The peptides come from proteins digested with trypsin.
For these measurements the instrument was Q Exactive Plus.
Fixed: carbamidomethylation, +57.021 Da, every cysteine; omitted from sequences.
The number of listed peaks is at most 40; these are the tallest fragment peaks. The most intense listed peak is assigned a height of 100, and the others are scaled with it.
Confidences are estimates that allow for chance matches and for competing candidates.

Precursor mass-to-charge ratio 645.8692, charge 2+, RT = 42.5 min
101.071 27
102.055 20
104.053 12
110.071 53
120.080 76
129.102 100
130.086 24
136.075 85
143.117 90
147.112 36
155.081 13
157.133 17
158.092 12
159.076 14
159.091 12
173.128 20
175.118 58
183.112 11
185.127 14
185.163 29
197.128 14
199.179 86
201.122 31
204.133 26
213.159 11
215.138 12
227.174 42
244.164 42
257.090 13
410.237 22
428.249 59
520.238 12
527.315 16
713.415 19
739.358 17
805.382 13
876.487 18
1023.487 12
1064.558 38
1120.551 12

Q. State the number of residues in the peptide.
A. 12 residues.

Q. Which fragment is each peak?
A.
y1 +K	147.112
y2 +P	244.164
y4 +PS	428.249
y5 +V	527.315
y7 +SV	713.415
y8 +Y	876.487
y10 +ST	1064.558
b2 +IL	227.174
y1-H2O	129.102
y1-NH3	130.086
y4-H2O	410.237
a2	199.179
Y immonium	136.075

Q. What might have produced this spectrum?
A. ILSTYSVVPSPK
Conf.: 99%

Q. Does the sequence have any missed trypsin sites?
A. Count: 0.

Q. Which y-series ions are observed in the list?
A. y1, y2, y4, y5, y7, y8 and y10.

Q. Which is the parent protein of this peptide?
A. Tubulin beta chain (PTTT1_LOCUS7008, A0A8J9X3H8), residues 141 to 152 (shared; other genes: 1).

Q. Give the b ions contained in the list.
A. b2.